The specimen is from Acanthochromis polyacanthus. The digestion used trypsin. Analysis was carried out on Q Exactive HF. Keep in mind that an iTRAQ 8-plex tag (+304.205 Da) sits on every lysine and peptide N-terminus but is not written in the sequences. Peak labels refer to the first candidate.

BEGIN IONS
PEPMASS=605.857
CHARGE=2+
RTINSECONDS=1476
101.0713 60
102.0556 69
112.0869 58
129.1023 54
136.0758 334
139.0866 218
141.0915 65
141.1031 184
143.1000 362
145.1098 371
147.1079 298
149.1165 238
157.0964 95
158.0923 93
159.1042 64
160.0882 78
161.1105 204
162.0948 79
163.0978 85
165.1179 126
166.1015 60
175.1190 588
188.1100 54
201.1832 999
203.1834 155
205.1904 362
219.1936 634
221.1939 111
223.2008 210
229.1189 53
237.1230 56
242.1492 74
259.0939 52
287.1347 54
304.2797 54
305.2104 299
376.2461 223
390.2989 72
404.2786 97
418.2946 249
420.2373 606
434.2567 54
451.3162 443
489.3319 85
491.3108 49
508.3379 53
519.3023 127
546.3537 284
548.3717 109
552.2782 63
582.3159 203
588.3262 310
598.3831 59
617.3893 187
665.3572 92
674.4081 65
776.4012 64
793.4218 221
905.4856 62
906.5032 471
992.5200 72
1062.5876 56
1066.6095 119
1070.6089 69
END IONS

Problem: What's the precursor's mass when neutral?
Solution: That works out to 1209.699 Da: (m/z − 1.00728) × 2.

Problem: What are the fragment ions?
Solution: y1 at 175.1190, intact tag at 305.2104, b2 at 546.3537, b1 at 418.2946, y6 at 793.4218, y1-NH3 at 158.0923, y5 at 665.3572, a1 at 390.2989, imm E at 102.0556, y6-NH3 at 776.4012, y4 at 552.2782, imm Q at 101.0713, imm R-NH3 at 112.0869, y2-NH3 at 287.1347

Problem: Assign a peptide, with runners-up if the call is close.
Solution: IQITFER
Confidence: 99%

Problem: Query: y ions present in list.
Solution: y1, y4, y5 and y6.